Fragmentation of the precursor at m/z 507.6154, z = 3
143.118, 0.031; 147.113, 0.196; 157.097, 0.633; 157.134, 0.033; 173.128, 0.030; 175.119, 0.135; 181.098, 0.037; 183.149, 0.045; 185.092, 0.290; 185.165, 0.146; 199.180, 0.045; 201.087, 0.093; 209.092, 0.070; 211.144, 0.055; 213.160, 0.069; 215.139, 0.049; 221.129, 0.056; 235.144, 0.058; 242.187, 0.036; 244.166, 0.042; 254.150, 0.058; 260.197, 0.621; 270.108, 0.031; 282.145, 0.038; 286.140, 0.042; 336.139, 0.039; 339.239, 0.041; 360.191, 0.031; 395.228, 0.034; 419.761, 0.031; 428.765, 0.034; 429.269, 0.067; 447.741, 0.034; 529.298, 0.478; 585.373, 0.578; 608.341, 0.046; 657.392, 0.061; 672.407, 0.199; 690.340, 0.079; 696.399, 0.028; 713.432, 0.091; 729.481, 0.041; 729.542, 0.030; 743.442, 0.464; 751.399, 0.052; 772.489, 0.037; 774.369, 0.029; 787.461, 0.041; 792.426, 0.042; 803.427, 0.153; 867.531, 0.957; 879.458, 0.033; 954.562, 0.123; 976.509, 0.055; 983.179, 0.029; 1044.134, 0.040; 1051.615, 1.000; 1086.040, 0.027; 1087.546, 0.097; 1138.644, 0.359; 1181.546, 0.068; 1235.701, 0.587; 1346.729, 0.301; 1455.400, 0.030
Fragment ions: y1 at 147.113; y2 at 260.197; y5 at 529.298; y6 at 657.392; y8 at 867.531; y9 at 954.562; y10 at 1051.615; y11 at 1138.644; y12 at 1235.701; b2 at 157.097; b3 at 286.140; y2-H2O at 242.187; y13-H2O at 1346.729; internal PI-CO at 183.149; internal PS at 185.092; internal PI at 211.144; internal PGD at 270.108; internal PSP at 282.145; internal PIK at 339.239; internal PSPI at 395.228; internal PIKPGD at 608.341
Possible identities: {"GVEPSPSPIKPGDIK": 0.99}
Modified residues: none
Calculated monoisotopic mass: 1519.8246 Da
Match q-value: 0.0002
Precursor neutral mass: 1519.824 Da
Stretches of unproven order: G1-V2, P8-I9, P11-D13

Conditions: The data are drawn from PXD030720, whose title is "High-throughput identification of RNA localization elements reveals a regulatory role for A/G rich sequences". The biological material was derived from Mus musculus. Sample conditions: material: RNA pull-down eluate from differentiated neuronal cell lysate; extract: desthiobiotinylated RNA affinity purification. Peptides were produced with trypsin as the protease. Which instrument? Q Exactive HF. Processing: isotope clusters collapsed and converted to charge 1; other peaks left as measured.